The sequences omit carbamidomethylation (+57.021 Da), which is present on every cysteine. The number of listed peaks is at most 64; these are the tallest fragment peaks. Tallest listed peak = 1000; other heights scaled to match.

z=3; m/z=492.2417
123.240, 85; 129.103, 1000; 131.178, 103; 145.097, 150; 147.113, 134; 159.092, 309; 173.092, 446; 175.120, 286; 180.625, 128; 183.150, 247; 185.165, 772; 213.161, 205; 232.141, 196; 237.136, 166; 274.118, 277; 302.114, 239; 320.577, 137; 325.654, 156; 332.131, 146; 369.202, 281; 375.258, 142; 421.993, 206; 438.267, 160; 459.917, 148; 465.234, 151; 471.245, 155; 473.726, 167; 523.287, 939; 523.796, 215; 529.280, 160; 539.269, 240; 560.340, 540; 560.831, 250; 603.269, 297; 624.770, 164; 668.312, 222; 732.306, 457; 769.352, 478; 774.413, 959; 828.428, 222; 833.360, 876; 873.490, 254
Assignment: KVDWLTESM[+15.9949]HGR [0.99]
Elemental formula: C63H99N19O20S
Error: -0.1 ppm
Cleavages seen: 7 of 11
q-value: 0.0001
Measured neutral mass: 1473.703 Da
Order not fixed by the main ion series: K1-W4, S8-M9
Fragment ions:
123.240, 85 <n/a>; 129.103, 1000 <n/a>; 131.178, 103 <n/a>; 145.097, 150 <n/a>; 147.113, 134 <n/a>; 159.092, 309 <imm W>; 173.092, 446 <n/a>; 175.120, 286 <y1>; 180.625, 128 <n/a>; 183.150, 247 <n/a>; 185.165, 772 <n/a>; 213.161, 205 <n/a>; 232.141, 196 <y2>; 237.136, 166 <n/a>; 274.118, 277 <n/a>; 302.114, 239 <n/a>; 320.577, 137 <n/a>; 325.654, 156 <n/a>; 332.131, 146 <n/a>; 369.202, 281 <y3>; 375.258, 142 <n/a>; 421.993, 206 <n/a>; 438.267, 160 <n/a>; 459.917, 148 <n/a>; 465.234, 151 <n/a>; 471.245, 155 <b8-H2O²⁺>; 473.726, 167 <y8²⁺>; 523.287, 939 <n/a>; 523.796, 215 <n/a>; 529.280, 160 <b4>; 539.269, 240 <y5-CH4SO>; 560.340, 540 <n/a>; 560.831, 250 <n/a>; 603.269, 297 <y5>; 624.770, 164 <n/a>; 668.312, 222 <y6-CH4SO>; 732.306, 457 <y6>; 769.352, 478 <n/a>; 774.413, 959 <n/a>; 828.428, 222 <n/a>; 833.360, 876 <y7>; 873.490, 254 <n/a>

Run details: The study covers Spodoptera frugiperda and Trichoplusia ni. Experimental condition: strain: High Five; material: cells; extract: tryptic peptides, high pH reversed-phase prefractionated; method: MaxQuant Andromeda peak list, HCD FTMS. Proteolytic enzyme: trypsin. The software merged each recognised isotope cluster into one peak at charge 1.